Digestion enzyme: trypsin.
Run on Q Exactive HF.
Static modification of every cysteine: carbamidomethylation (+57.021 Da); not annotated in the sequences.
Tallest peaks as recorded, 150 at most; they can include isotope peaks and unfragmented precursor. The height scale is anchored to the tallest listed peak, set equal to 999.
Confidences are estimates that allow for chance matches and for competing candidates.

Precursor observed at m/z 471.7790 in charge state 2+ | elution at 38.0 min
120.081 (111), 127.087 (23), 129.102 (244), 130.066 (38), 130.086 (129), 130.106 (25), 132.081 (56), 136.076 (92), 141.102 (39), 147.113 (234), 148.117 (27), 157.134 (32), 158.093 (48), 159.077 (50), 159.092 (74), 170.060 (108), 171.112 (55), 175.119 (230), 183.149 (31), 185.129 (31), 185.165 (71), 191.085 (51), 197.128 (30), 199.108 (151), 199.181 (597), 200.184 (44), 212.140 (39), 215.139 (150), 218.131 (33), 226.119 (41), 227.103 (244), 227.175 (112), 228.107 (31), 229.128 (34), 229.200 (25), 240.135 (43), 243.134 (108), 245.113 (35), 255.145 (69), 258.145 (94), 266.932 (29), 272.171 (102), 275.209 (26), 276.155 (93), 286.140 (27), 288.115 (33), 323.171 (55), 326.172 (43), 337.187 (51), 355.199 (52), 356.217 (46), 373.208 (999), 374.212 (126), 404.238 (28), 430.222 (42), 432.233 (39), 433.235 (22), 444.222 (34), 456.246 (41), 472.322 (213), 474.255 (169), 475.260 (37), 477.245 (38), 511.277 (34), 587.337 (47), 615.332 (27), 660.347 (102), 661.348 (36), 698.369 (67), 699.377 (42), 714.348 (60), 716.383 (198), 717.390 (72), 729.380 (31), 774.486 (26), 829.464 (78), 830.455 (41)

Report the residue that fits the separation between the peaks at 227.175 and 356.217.
The gap amounts to 129.042; the matching residue is glutamate (E) at residue mass 129.043.

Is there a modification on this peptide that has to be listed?
None to report.

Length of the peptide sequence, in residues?
8 residues long.

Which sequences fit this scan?
IIEITPEK
Est. probability: 99%
Not ruled out: none

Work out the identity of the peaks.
{"129.102": "y_1-H2O", "130.086": "y_1-NH3", "130.106": "y_1-H2O 13C", "147.113": "y_1", "148.117": "y_1 13C", "171.112": "int. TP-CO", "197.128": "int. IT-H2O", "199.108": "int. TP", "199.181": "a_2", "200.184": "a_2 13C", "215.139": "int. IT", "227.103": "int. PE", "227.175": "b_2", "228.107": "int. PE 13C", "243.134": "int. IE", "258.145": "y_2-H2O", "276.155": "y_2", "355.199": "y_3-H2O", "356.217": "b_3", "373.208": "y_3", "374.212": "y_3 13C", "456.246": "y_4-H2O", "474.255": "y_4", "475.260": "y_4 13C", "587.337": "y_5", "698.369": "y_6-H2O", "699.377": "y_6-H2O 13C", "716.383": "y_6", "717.390": "y_6 13C", "829.464": "y_7"}